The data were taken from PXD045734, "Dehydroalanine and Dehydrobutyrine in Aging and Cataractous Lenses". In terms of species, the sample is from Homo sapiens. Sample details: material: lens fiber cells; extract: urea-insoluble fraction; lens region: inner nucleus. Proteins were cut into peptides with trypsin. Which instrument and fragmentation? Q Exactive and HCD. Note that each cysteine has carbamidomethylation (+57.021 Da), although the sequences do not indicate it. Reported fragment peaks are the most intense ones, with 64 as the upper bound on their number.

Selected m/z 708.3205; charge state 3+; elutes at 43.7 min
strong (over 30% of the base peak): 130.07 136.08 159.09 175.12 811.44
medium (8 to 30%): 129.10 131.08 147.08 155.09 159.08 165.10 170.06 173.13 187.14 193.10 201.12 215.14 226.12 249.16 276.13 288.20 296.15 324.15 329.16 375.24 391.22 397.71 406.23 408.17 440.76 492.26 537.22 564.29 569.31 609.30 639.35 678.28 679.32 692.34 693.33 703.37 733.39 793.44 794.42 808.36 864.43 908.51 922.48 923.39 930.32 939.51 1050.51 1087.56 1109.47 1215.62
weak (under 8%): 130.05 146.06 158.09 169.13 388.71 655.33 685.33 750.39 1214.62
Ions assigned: 175.12: y1 | 733.39: y7 | 864.43: y8 | 1050.51: y9 | 329.16: b3 | 678.28: b6 | 408.17: b7(2+) | 158.09: y1-NH3 | 136.08: Y immonium | 159.09: W immonium
Call: RGDYADHQ(deam)QWMGLSDSVR picked at isotope +1
Estimated confidence: speculative, 35%
Close rivals: RGDYADHQQ(deam)WMGLSDSVR picked at isotope +1 - speculative, 25%
Observed mass: 2121.940 Da (M+1 peak)